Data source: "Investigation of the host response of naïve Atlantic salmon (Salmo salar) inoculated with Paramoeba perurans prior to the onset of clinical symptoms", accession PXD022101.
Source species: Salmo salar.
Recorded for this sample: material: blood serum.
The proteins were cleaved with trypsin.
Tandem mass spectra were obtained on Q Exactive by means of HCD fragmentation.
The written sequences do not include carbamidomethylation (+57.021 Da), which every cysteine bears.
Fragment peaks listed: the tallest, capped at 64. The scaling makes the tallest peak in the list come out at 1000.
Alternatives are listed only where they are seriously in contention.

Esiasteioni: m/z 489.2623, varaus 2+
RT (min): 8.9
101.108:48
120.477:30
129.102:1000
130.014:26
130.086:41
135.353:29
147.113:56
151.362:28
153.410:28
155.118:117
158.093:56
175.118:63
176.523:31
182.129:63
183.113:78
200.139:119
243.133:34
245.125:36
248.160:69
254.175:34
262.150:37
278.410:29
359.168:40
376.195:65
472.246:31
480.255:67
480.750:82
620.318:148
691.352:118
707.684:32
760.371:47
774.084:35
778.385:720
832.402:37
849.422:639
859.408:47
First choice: KASAMLNSR
Est. probability: 0.99
Elemental formula: C39H72N14O13S; Mass error: -2.4 ppm; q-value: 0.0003; Order not fixed by the main ion series: none
Identified fragments:
y7	778.385
y8	849.422
y5	620.318
b2	200.139
y6	691.352
precursor-NH3++	480.750
b2-NH3	183.113
precursor-H2O++	480.255
y3	376.195
b2-H2O	182.129
y1	175.118
y1-NH3	158.093
a1	101.108
y7-H2O	760.371
y3-NH3	359.168
y8-NH3	832.402
y2	262.150
b5++	245.125
y4-NH3	472.246